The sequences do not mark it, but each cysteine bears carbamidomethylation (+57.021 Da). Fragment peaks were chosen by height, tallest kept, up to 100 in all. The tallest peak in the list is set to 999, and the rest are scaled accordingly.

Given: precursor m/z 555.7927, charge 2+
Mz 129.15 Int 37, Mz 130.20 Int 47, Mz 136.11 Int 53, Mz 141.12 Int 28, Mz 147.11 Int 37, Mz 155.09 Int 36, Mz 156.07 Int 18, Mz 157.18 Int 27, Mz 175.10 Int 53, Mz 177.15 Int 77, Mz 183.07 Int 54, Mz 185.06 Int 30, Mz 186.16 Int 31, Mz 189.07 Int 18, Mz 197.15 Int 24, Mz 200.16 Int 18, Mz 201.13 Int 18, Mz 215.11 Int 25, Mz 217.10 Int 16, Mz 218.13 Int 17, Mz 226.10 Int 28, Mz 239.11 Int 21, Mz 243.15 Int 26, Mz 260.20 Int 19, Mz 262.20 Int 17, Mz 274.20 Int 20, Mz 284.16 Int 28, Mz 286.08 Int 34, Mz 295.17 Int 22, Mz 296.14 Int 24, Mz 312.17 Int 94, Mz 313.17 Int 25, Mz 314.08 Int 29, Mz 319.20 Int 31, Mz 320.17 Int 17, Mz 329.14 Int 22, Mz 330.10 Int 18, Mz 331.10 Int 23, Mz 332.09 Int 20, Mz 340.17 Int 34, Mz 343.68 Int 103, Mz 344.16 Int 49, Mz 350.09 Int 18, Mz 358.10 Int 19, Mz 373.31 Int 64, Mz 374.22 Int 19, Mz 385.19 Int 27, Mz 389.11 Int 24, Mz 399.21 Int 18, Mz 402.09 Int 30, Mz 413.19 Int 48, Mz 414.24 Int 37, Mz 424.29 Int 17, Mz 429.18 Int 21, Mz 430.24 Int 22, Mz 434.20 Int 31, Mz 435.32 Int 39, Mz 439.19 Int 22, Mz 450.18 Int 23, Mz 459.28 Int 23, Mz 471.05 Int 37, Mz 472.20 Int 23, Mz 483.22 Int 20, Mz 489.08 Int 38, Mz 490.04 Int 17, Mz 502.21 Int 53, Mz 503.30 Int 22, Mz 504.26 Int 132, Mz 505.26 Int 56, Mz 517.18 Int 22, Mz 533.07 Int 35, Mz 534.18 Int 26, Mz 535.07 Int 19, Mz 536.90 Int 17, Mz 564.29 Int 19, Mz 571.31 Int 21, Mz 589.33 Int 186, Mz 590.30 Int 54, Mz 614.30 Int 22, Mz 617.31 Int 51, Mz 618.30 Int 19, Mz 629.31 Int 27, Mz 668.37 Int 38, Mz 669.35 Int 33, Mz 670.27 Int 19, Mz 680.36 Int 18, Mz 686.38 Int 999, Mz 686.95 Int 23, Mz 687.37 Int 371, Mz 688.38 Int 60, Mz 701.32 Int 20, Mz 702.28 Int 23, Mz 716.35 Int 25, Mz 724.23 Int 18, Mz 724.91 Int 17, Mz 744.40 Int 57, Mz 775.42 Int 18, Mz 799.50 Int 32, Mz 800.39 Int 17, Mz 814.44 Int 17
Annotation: y1 +R = 175.10, y2 +V = 274.20, y3 +V = 373.31, y4 +E = 502.21, y5 +S = 589.33, y6 +P = 686.38, y6^2+ = 343.68, y7 +L = 799.50, b2 +(pyro)-QA = 183.07, b3 +E = 312.17, y5-18 = 571.31, y6-18 = 668.37, b5-18 = 504.26, a2 = 155.09, a3 = 284.16, y3 isotope = 374.22, y4 isotope = 503.30, y5 isotope = 590.30, y7 isotope = 800.39
Ranking:
1) (pyro)-QAELPSEVVR - 99%
PTMs: cyclisation to pyroglutamate on the N-terminus
Elemental formula: C48H79N13O17
Theoretical neutral mass: 1109.5717 Da
Mass error: -0.8 ppm
Intensity explained: 44%
Bond coverage: 8 of 9
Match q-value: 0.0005
From protein: Ribosome hibernation promoting factor (hpf, Q10ZL6)
Measured neutral mass: 1109.571 Da

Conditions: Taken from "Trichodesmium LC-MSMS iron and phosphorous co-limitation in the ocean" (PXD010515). The biological source of the sample is Trichodesmium erythraeum IMS101. Sample details: strain: IMS101. Digestion enzyme: trypsin. The instrument in this experiment was Orbitrap Fusion. Expect fragment mass errors of up to 0.5 m/z.